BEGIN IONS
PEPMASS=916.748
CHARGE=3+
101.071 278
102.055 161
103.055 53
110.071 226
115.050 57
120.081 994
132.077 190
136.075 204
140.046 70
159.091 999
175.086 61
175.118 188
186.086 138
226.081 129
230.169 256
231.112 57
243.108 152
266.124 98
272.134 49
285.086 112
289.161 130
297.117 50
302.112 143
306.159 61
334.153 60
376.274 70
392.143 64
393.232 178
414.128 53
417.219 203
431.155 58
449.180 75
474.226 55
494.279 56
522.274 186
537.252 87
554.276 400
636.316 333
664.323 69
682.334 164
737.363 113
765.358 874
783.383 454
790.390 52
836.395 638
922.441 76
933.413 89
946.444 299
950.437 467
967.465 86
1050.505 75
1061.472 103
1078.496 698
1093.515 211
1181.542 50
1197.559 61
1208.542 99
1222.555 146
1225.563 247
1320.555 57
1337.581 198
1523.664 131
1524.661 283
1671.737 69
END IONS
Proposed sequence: (+229.16)-YENEANQFWDEFYTQHQNR
Confidence: near certain, 99%
PTMs: a TMT 6/10/11-plex tag on the N-terminus
Chemical formula: C120[13C]4H167N32[15N]O39
Matched intensity: 87%
Bond coverage: 18 of 18
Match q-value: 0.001
Protein match: Methyltransferase-like protein (NEMVEDRAFT_v1g197432, A7RI23)
Residues: 62-80
Precursor neutral mass: 2747.222 Da
Order not fixed by the main ion series: none
Ions assigned: y1 = 175.12 | y2 = 289.16 | y3 = 417.22 | y4 = 554.28 | y5 = 682.33 | y6 = 783.38 | y7 = 946.44 | y8 = 1093.52 | y9 = 1222.56 | y10 = 1337.58 | y11 = 1523.66 | b1 = 393.23 | b2 = 522.27 | b3 = 636.32 | b4 = 765.36 | b5 = 836.40 | b6 = 950.44 | b7 = 1078.50 | b8 = 1225.56 | y2-NH3 = 272.13 | y4-NH3 = 537.25 | y10-NH3 = 1320.56 | b6-NH3 = 933.41 | b7-NH3 = 1061.47 | b8-NH3 = 1208.54 | a2 = 494.28 | a4 = 737.36 | a6 = 922.44 | a7 = 1050.51 | internal AN = 186.09 | internal NQ = 243.11 | internal QH = 266.12 | internal WD = 302.11 | internal FW-CO = 306.16 | internal FW = 334.15 | internal DEF = 392.14 | internal WDE = 431.16 | internal FWD = 449.18 | imm Q = 101.07 | imm E = 102.06 | imm H = 110.07 | imm F = 120.08 | imm Y = 136.08 | imm W = 159.09 | whole tag = 230.17

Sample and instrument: The sample derives from Nematostella vectensis. Sample conditions: material: decellularized mesoglea (extracellular matrix). The digesting enzyme was trypsin. Data acquired on Q Exactive.